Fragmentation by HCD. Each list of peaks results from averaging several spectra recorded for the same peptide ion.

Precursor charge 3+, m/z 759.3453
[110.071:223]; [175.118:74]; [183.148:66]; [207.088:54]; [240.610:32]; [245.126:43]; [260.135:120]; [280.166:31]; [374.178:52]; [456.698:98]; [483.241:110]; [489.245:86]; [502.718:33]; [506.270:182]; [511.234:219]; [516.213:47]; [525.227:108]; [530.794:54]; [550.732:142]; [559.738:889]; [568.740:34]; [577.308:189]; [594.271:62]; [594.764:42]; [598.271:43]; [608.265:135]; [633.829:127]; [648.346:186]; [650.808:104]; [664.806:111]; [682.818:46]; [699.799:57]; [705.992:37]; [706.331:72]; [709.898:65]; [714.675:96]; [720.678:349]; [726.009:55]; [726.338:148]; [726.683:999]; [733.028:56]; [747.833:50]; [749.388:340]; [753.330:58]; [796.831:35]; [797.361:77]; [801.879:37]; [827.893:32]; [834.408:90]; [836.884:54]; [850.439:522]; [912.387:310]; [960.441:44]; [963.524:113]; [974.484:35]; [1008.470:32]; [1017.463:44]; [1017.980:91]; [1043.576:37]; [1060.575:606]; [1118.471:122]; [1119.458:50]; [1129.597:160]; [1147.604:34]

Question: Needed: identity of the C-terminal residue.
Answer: Arginine (R)

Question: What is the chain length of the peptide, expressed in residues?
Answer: 19 residues.

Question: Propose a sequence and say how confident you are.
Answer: (+144.10)-DNHSQADHS(+79.97)PLTTAAPFSR, 99%

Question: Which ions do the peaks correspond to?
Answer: Imm-H at 110.071, y1 at 175.118, y2-NH3 at 245.126, b1 at 260.135, b2 at 374.178, b7(2+) at 456.698, a3 at 483.241, y4-NH3 at 489.245, y4 at 506.270, b3 at 511.234, b8(2+) at 525.227, y10(2+) at 530.794, b9-H3PO4(2+) at 559.738, y5 at 577.308, b4 at 598.271, b10-H3PO4(2+) at 608.265, y12-H3PO4(2+) at 633.829, y6 at 648.346, b11-H3PO4(2+) at 664.806, y12(2+) at 682.818, precursor-H3PO4(3+) at 726.683, y7 at 749.388, precursor-H2O(3+) at 753.330, b6 at 797.361, y16-H3PO4(2+) at 834.408, b15-H3PO4(2+) at 836.884, y8 at 850.439, b7 at 912.387, y9 at 963.524, y10 at 1060.575, b9-H3PO4 at 1118.471, b9-H3PO4 13C at 1119.458, y11-H3PO4 at 1129.597